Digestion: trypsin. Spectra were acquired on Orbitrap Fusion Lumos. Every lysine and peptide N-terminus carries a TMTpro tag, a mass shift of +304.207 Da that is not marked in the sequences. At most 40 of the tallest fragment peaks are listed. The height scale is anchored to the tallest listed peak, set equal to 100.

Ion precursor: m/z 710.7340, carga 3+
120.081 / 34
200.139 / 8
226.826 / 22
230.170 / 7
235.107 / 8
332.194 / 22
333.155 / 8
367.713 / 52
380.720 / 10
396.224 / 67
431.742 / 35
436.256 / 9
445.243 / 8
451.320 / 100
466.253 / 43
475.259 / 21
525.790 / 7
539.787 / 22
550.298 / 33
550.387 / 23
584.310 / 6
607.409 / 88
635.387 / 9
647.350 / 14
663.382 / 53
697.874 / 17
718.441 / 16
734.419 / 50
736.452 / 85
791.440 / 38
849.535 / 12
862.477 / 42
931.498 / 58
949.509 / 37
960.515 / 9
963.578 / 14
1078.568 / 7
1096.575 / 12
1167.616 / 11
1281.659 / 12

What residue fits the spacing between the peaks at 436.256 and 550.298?
Gap of 114.042 observed, consistent with residue mass 114.043 for asparagine (N).

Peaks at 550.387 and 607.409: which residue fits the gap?
Peak-to-peak difference 57.022; matches glycine (G), residue mass 57.021.

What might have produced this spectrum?
MNIAGASFANIEGVK
Chance of being right: 0.99

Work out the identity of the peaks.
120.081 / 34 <Imm-F>
200.139 / 8 <unknown>
226.826 / 22 <unknown>
230.170 / 7 <unknown>
235.107 / 8 <int(SF)>
332.194 / 22 <unknown>
333.155 / 8 <int(FAN)>
367.713 / 52 <unknown>
380.720 / 10 <unknown>
396.224 / 67 <unknown>
431.742 / 35 <unknown>
436.256 / 9 <b1>
445.243 / 8 <unknown>
451.320 / 100 <y1>
466.253 / 43 <unknown>
475.259 / 21 <unknown>
525.790 / 7 <unknown>
539.787 / 22 <unknown>
550.298 / 33 <b2>
550.387 / 23 <y2>
584.310 / 6 <unknown>
607.409 / 88 <y3>
635.387 / 9 <a3>
647.350 / 14 <unknown>
663.382 / 53 <b3>
697.874 / 17 <unknown>
718.441 / 16 <y4-H2O>
734.419 / 50 <b4>
736.452 / 85 <y4>
791.440 / 38 <b5>
849.535 / 12 <y5>
862.477 / 42 <b6>
931.498 / 58 <b7-H2O>
949.509 / 37 <b7>
960.515 / 9 <unknown>
963.578 / 14 <y6>
1078.568 / 7 <b8-H2O>
1096.575 / 12 <b8>
1167.616 / 11 <b9>
1281.659 / 12 <b10>